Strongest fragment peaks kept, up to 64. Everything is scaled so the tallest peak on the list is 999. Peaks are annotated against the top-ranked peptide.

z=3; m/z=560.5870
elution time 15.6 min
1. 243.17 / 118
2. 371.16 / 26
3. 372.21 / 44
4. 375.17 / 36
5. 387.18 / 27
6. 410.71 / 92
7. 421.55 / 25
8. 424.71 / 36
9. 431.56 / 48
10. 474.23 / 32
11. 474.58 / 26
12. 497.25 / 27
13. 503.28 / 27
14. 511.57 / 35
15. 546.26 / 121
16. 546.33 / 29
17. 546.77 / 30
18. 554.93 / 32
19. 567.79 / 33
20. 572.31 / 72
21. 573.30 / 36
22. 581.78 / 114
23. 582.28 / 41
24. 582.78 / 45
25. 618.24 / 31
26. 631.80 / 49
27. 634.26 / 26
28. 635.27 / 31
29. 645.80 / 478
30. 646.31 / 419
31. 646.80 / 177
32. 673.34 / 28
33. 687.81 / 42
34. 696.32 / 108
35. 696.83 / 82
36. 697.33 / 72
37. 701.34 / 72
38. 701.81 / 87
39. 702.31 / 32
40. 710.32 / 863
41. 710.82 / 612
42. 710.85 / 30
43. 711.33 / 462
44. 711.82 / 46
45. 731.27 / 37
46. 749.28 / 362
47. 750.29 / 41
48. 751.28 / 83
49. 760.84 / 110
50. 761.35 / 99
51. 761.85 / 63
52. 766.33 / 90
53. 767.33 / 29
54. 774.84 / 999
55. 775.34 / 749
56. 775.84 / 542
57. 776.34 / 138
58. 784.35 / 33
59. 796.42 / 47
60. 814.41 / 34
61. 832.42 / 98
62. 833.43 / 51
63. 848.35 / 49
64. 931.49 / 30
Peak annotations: y7 832.42 | y8 931.49 | y12^2 696.83 | b5 634.26 | b6 749.28 | b7 848.35 | b7^2 424.71 | b9^2 546.26 | b10^2 581.78 | b11^2 645.80 | b12^2 710.32 | y2-H2O 243.17 | y3-H2O 372.21 | b6-H2O 731.27 | y13^2 or b13^2 774.84 | b6 iso1 750.29 | y7 iso1 833.43
Assignment: MREC[+57.0215]GDVSRAQEEL
Posterior probability: 0.99
Also possible: none
Modified residues: carbamidomethylation on C4; Formula: C65H110N22O26S2; Theoretical neutral mass: 1678.7403 Da; Error: -0.7 ppm; Intensity explained: 41%; Backbone bonds with an ion: 8 of 13; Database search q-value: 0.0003; Precursor neutral mass: 1678.739 Da; Termini: one end was not made by the enzyme; Order taken from the database: M1-R2, E3-G5, S8-R9, E13-L14

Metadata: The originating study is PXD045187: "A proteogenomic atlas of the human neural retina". The sample derives from Homo sapiens. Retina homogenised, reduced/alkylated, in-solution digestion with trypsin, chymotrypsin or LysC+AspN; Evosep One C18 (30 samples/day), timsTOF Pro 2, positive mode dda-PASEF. The sample: material: neural retina; clinical group: healthy (no visual impairment). The protease used was chymotrypsin. Measurements were performed with timsTOF Pro 2 as the instrument. Fragment masses are of low resolution, good to about 0.5 m/z.